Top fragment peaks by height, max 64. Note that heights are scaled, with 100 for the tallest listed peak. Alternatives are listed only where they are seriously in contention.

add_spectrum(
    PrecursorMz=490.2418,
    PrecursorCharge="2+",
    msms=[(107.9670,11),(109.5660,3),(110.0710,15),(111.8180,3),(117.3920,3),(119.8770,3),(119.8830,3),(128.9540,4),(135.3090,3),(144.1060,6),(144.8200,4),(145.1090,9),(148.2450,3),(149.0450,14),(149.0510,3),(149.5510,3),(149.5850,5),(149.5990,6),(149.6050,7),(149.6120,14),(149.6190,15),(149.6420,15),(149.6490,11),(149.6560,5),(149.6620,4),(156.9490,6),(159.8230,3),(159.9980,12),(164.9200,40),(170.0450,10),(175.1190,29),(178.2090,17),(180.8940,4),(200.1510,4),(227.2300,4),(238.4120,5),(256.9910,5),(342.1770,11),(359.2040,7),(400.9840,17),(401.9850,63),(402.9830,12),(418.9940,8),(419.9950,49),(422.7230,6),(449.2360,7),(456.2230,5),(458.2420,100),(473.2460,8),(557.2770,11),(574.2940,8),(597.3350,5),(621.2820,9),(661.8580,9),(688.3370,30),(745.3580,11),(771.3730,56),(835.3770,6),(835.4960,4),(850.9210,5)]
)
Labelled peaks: 175.1190 = y1+ | 359.2040 = y3+ | 473.2460 = y4+ | 574.2940 = y5+ | 688.3370 = y6+ | 621.2820 = b4+ | 342.1770 = y3-NH3+ | 456.2230 = y4-NH3+ | 557.2770 = b4-CH4SO+ | 458.2420 = parent-CH4SO++ | 145.1090 = intact tag
Call: [iTRAQ4plex]-M[Oxidation]NTNPSR
Probability correct: 99%
Other candidates: none close
Calculated mass: 978.4675 Da | Explained intensity: 30% | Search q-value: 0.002 | Observed mass: 978.469 Da

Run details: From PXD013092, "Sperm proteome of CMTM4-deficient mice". Source organism: Mus musculus. Experimental condition: material: sperm; itraq mix: Cmtm4 knockout and wild type. Proteins were digested with trypsin. Instrument used: Q Exactive.